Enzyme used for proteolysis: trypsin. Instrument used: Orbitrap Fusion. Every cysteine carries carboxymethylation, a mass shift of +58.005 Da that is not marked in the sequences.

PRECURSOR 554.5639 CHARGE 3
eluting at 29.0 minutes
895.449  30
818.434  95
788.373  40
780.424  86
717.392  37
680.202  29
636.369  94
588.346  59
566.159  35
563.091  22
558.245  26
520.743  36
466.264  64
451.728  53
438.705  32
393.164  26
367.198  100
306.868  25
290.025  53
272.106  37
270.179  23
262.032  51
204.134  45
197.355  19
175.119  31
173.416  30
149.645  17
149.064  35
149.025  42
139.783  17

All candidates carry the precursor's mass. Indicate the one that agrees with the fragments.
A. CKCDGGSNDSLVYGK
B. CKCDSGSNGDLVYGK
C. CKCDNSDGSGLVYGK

C. Matched b and y ion counts: 6 for A, 4 for B and 8 for C.

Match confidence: 0.99
Ion assignments: 367.20 is y3 | 636.37 is y6 | 780.42 is y8 | 466.26 is y4 | 204.13 is y2 | 272.11 is b2-H2O | 566.16 is b4 | 895.45 is y9 | 680.20 is b5 | 270.18 is internal GLV